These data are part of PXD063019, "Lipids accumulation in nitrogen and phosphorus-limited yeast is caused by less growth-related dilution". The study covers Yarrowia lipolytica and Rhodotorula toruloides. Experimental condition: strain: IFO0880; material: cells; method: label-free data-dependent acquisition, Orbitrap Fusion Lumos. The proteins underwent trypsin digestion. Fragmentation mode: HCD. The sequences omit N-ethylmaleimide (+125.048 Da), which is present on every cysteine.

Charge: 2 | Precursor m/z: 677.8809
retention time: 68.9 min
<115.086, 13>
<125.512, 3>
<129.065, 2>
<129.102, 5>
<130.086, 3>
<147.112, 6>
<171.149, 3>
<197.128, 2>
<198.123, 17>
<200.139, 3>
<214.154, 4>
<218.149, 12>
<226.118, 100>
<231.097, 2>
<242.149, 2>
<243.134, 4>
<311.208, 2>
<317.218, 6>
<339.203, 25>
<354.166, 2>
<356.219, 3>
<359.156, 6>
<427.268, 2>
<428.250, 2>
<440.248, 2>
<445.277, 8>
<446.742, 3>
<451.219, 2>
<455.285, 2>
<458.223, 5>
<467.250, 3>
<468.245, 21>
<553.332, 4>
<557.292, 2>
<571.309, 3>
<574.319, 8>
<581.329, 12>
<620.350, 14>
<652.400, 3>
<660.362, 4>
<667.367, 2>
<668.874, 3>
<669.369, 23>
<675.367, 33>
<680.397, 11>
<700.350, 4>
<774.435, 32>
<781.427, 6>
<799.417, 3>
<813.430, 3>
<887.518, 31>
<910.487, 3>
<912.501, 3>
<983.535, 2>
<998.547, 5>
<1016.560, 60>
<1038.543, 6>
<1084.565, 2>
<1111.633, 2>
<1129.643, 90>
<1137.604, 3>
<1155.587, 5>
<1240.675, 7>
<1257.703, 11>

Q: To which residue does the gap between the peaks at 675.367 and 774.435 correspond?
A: Gap of 99.068 observed, consistent with residue mass 99.068 for valine (V).

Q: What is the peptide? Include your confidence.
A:
1. PQIELVTEQVAK 0.99

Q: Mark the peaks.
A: 147.112 = y1; 218.149 = y2; 317.218 = y3; 445.277 = y4; 574.319 = y5; 675.367 = y6; 774.435 = y7; 887.518 = y8; 1016.560 = y9; 1129.643 = y10; 1257.703 = y11; 226.118 = b2; 339.203 = b3; 468.245 = b4; 581.329 = b5; 680.397 = b6; 910.487 = b8; 1038.543 = b9; 1137.604 = b10; 129.102 = y1-H2O; 130.086 = y1-NH3; 200.139 = y2-H2O; 427.268 = y4-H2O; 428.250 = y4-NH3; 557.292 = y5-NH3; 998.547 = y9-H2O; 1111.633 = y10-H2O; 1240.675 = y11-NH3; 620.350 = y11-H2O++; 451.219 = b4-NH3; 198.123 = a2; 311.208 = a3; 440.248 = a4; 553.332 = a5; 652.400 = a6; 668.874 = precursor-H2O++; 669.369 = precursor-NH3++; 214.154 = int. QI-CO; 231.097 = int. TE; 242.149 = int. QI; 243.134 = int. IE; 356.219 = int. IEL; 359.156 = int. TEQ; 455.285 = int. IELV; 458.223 = int. VTEQ

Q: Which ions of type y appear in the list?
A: y1, y2, y3, y4, y5, y6, y7, y8, y9, y10 and y11.

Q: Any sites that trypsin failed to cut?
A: Missed sites: 0.

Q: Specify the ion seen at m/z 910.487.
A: At m/z 910.487: b8, corresponding to the first 8 residues (PQIELVTE), charge 1+.

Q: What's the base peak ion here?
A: The peak at m/z 226.118 belongs to b2, i.e. the first 2 residues (PQ), charge 1+.